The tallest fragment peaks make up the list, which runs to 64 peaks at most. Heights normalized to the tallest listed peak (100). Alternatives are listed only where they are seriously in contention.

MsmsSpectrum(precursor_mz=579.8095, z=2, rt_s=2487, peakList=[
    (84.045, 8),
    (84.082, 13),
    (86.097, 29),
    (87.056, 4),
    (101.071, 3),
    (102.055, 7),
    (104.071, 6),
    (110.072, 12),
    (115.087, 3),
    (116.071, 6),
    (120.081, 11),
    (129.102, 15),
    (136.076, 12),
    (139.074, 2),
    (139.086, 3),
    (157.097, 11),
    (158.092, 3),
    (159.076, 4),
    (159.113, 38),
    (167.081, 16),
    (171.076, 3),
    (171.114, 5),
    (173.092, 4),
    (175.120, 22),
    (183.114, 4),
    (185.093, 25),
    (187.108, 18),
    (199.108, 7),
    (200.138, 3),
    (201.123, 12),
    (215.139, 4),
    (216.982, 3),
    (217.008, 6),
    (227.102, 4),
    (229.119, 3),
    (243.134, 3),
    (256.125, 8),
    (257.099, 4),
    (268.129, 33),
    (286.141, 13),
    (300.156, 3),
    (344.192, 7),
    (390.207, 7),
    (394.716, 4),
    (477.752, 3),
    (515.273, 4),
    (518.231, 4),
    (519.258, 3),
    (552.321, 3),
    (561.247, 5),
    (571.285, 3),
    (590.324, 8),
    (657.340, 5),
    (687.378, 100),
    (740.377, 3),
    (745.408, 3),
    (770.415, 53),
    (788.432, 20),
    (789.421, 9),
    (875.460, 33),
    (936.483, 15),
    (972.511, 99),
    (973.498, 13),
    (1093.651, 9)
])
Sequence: SVPSTPSISQR 99%
PTMs: none
Theoretical neutral mass: 1157.6041 Da
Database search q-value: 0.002
From protein: Arf-GAP with GTPase, ANK repeat and PH domain-containing protein 3 (AGAP3, Q96P47)
Protein positions: 302-312
Organism: Homo sapiens
Stretches of unproven order: S1-V2, S7-I8, S9-Q10
Matched peaks: 84.045 [Q-NH3 immonium]; 86.097 [L/I immonium]; 101.071 [Q immonium]; 157.097 [internal-PS-CO]; 158.092 [y1-NH3]; 159.113 [a2]; 167.081 [internal-PS-H2O]; 171.114 [internal-TP-CO]; 175.120 [y1]; 183.114 [internal-SI-H2O]; 185.093 [internal-PS]; 187.108 [b2]; 199.108 [internal-TP]; 201.123 [internal-SI]; 268.129 [internal-PST-H2O]; 286.141 [internal-PST]; 344.192 [y6^2]; 390.207 [y3]; 394.716 [y7^2]; 477.752 [y9-H2O^2]; 571.285 [prec-NH3^2]; 590.324 [y5]; 687.378 [y6]; 770.415 [y7-H2O]; 788.432 [y7]; 875.460 [y8]; 972.511 [y9]

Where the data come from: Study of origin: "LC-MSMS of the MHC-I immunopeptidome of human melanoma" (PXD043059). The sample comes from Homo sapiens. Sample details: extract: MHC class I immunoprecipitated peptides. Prep note: protease digestion skipped. Acquisition was done on orbitrap.